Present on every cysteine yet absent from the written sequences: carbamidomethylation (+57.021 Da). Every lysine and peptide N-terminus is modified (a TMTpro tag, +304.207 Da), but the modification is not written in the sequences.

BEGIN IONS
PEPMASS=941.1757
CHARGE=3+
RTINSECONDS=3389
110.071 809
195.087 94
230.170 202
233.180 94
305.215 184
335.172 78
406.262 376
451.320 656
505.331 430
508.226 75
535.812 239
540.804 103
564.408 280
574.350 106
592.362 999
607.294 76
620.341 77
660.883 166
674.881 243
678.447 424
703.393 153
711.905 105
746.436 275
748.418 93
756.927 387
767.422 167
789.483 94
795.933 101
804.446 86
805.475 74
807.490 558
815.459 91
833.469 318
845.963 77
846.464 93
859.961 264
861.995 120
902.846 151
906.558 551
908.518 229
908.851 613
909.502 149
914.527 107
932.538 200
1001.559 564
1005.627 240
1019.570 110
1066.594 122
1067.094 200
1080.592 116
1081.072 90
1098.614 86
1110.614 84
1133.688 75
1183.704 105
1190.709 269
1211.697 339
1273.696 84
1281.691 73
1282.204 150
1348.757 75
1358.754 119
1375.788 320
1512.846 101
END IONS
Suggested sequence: TVSPGSVS(+79.97)PIHGQGQVVENLK
P(correct): 0.99
Molecular formula: C108[13C]14H204N29[15N]4O40P
Calculated mass: 2820.5032 Da
Cleavages seen: 17 of 20
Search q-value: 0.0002
Protein: Intersectin-2 (ITSN2, Q9NZM3)
Position in protein: 882-902
Protein's organism: Homo sapiens
Observed mass: 2820.505 Da
Residues the ladder does not order: P4-G5, P9-I10, G12-Q13
What each peak is: immonium H = 110.071, int. HG = 195.087, intact tag = 305.215, b(1) = 406.262, y(1) = 451.320, b(2) = 505.331, y(2) = 564.408, b(3)-18 = 574.350, b(3) = 592.362, b(11)-98^2+ = 674.881, y(3) = 678.447, b(12)-98^2+ = 703.393, b(5) = 746.436, y(11)-17^2+ = 748.418, y(11)^2+ = 756.927, b(13)-98^2+ = 767.422, y(4)-18 = 789.483, b(14)-98^2+ = 795.933, a(6) = 805.475, y(4) = 807.490, b(6)-18 = 815.459, b(6) = 833.469, b(15)-98^2+ = 859.961, y(13)^2+ = 861.995, y(5) = 906.558, p-98^3+ = 908.518, p-98^3+ 13C = 908.851, b(16)-98^2+ = 909.502, b(7)-18 = 914.527, b(7) = 932.538, b(8)-98 = 1001.559, y(6) = 1005.627, y(18)-98^2+ = 1066.594, y(18)-98^2+ 13C = 1067.094, b(9)-98 = 1098.614, y(7) = 1133.688, y(8) = 1190.709, b(10)-98 = 1211.697, b(11)-98 = 1348.757, y(10)-17 = 1358.754, y(10) = 1375.788, y(11) = 1512.846

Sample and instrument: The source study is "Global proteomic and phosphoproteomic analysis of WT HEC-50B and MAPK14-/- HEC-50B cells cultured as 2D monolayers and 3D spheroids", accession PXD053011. Sampled organism(s): Homo sapiens. Recorded for this sample: strain: HEC-50B; material: cells; time: 12 days culture; extract: phosphopeptides (Fe-NTA enrichment); mixed conditions: wild type and MAPK14 knockout, 2D monolayer and 3D spheroid; fraction: 3. Proteins were subjected to digestion with trypsin. Spectra were acquired by HCD fragmentation; the instrument was Orbitrap Exploris 480.